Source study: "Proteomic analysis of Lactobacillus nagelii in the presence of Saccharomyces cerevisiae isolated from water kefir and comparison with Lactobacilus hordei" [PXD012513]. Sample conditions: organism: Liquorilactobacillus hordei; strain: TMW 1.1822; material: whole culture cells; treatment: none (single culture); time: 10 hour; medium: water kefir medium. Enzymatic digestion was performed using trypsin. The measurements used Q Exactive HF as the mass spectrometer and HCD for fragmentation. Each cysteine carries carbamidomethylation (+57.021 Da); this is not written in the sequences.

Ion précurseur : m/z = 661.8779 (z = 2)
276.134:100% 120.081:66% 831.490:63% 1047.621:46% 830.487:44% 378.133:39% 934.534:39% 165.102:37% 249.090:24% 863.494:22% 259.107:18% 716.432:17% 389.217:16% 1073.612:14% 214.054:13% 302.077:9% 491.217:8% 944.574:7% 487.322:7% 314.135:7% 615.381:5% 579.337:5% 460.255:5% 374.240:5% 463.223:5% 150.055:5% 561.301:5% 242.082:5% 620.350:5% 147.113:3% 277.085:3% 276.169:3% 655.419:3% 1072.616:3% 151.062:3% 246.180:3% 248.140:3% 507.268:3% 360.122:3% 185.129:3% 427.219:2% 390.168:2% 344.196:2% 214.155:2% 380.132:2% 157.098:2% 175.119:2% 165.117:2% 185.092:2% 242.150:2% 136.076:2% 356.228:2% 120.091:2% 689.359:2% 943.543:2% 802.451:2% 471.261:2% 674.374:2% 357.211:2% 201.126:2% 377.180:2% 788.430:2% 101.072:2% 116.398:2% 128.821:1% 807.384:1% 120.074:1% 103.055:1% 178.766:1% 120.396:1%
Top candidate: FQIAFTQLQVK [99%]
Modifications: none
Molecular formula: C63H99N15O16
Calculated monoisotopic mass: 1321.7394 Da
Backbone bonds with an ion: 9 of 10
Protein: Uncharacterized protein (BSQ49_06360, A0A3S6QUG3)
Location: 208-218
Protein's organism: Liquorilactobacillus hordei
Precursor neutral mass: 1321.741 Da
Residues the ladder does not order: F1-Q2
Ion assignments: {"immonium Q": 101.072, "immonium F": 120.081, "y1": 147.113, "internal-IA": 185.129, "internal-QI-CO": 214.155, "internal-QI": 242.150, "y2": 246.180, "a2": 248.140, "b2-NH3": 259.107, "b2": 276.134, "y3-H2O": 356.228, "y3-NH3": 357.211, "y3": 374.240, "internal-FTQ": 377.180, "b3": 389.217, "b4": 460.255, "y4": 487.322, "y10-H2O^2": 579.337, "y5": 615.381, "y6": 716.432, "y7": 863.494, "y8": 934.534, "y9": 1047.621}
Probably mixed in: TM[Oxidation]ELPIIANFR, charge 2, m/z 660.85; its peaks: y1 175.119, b2 249.090, b3 378.133, b4 491.217, y4 507.268, y5 620.350, y7 830.487, y9 1072.616